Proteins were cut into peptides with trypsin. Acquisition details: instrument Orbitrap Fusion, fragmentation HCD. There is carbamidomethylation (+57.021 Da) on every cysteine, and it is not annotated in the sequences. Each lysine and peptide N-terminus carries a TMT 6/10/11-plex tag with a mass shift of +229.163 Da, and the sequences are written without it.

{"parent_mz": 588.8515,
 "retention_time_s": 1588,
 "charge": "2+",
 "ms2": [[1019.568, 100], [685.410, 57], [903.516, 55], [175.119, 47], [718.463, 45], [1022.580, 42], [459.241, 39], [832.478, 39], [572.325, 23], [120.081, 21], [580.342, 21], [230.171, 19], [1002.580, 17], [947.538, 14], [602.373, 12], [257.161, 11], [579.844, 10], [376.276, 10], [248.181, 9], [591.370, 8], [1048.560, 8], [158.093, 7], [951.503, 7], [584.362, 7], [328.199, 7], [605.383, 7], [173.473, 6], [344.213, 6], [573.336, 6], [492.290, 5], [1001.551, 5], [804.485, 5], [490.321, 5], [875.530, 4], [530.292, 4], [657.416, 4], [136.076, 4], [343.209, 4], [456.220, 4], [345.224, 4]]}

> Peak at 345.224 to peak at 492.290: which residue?
The step is 147.066; phenylalanine (F) has residue mass 147.068 and matches it.

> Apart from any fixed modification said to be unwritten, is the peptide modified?
No reportable modification.

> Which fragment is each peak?
175.119 (y1 +R), 345.224 (y3 +AV), 492.290 (y4 +F), 605.383 (y5 +L), 718.463 (y6 +L), 344.213 (b1 +N), 459.241 (b2 +D), 572.325 (b3 +L), 685.410 (b4 +L), 832.478 (b5 +F), 903.516 (b6 +A), 1002.580 (b7 +V), 158.093 (y1-NH3), 257.161 (y2-NH3), 328.199 (y3-NH3), 657.416 (a4), 804.485 (a5), 579.844 (precursor-H2O++), 580.342 (precursor-NH3++), 120.081 (F immonium), 230.171 (cleaved tag)

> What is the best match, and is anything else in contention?
1) NDLLFAVR (prob. 99%)

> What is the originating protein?
SM/Sec1-family protein (CHLRE_07g333950v5, A0A2K3DK28), residues 147 to 154.

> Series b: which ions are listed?
b1, b2, b3, b4, b5, b6 and b7.

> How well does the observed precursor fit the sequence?
Since the calculated m/z is 588.8506, the error works out to +1.6 ppm.

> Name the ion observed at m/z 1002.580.
Assignment for m/z 1002.580: b7, i.e. the first 7 residues (NDLLFAV), charge 1+.